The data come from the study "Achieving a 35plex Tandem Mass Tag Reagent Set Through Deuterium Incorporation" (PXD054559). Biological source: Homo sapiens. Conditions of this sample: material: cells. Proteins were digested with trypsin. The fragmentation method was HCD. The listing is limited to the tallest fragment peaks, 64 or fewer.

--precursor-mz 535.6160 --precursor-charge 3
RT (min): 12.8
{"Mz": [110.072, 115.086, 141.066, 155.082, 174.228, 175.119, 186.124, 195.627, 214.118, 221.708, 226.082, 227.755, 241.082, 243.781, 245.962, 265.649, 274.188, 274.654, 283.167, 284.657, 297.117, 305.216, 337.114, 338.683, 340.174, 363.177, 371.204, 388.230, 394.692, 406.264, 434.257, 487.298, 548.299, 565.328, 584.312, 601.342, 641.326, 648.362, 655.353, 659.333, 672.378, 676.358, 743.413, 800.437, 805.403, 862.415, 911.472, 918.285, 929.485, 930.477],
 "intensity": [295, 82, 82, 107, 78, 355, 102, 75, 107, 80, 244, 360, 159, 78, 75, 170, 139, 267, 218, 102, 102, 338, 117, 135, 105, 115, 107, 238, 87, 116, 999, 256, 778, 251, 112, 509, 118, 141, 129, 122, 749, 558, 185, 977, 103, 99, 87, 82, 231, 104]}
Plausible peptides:
- (+304.21)-ENQEGAANVNVR | 99%
Modified residues: a TMTpro tag on the N-terminus; Elemental formula: C59[13C]7H110N20[15N]2O24; Monoisotopic mass: 1603.8239 Da; Precursor mass error: +1.4 ppm; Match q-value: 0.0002; From protein: Spartin (SPART, Q8N0X7); Residues: 637-648; Order not shown by the fragments: none
Identified fragments: 434.26: b1 | 800.44: y8 | 548.30: b2 | 672.38: y6 | 676.36: b3 | 601.34: y5 | 175.12: y1 | 305.22: cleaved tag | 487.30: y4 | 388.23: y3 | 929.49: y9 | 743.41: y7 | 648.36: a3 | 274.19: y2 | 655.35: y6-17 | 659.33: b3-17 | 406.26: a1 | 584.31: y5-17 | 214.12: int(NV) | 371.20: y3-17 | 805.40: b4 | 186.12: int(NV-28) | 862.42: b5 | 911.47: y9-18